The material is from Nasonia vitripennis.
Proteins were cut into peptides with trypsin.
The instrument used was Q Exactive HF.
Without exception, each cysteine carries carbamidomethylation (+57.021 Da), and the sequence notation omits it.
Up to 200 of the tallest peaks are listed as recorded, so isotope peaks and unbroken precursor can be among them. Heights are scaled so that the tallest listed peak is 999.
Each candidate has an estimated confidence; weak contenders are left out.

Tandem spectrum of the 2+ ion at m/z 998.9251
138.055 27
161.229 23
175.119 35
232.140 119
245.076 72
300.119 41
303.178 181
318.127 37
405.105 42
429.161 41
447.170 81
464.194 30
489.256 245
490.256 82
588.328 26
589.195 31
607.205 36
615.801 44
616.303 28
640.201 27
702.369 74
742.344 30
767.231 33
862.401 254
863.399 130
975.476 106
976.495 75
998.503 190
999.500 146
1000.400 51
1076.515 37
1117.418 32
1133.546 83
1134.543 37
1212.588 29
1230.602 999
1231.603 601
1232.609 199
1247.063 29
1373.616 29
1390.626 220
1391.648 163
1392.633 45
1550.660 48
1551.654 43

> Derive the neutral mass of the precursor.
1995.836 Da, found by subtracting 1.00728 from the m/z and multiplying the difference by 2.

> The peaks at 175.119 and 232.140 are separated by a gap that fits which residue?
The two peaks differ by 57.021; this matches glycine (G), residue mass 57.021.

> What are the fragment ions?
y1 +R (175.119) | y2 +G (232.140) | y3 +A (303.178) | y4 +W (489.256) | y5 +V (588.328) | y6 +N (702.369) | y7 +C (862.401) | y8 +I (975.476) | y9 +T (1076.515) | y10 +G (1133.546) | y11 +P (1230.602) | y11^2 (615.801) | y12 +C (1390.626) | y13 +C (1550.660) | b3 +TTD (318.127) | b4 +E (447.170) | b5 +C (607.205) | b6 +C (767.231) | y11-18 (1212.588) | y12-17 (1373.616) | b3-18 (300.119) | b4-18 (429.161) | b5-18 (589.195) | b10-18 (1117.418) | internal-DE (245.076) | internal-DEC (405.105) | y4 iso1 (490.256) | y11^2 iso1 (616.303) | y7 iso1 (863.399) | y10 iso1 (1134.543) | y11 iso1 (1231.603) | y11 iso2 (1232.609) | y13 iso1 (1551.654)

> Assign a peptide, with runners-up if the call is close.
#1 TTDECCPGTICNVWAGR	good

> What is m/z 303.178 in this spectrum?
What appears at m/z 303.178 is y3, namely the last 3 residues (AGR), charge 1+.

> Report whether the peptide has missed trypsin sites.
No site was missed.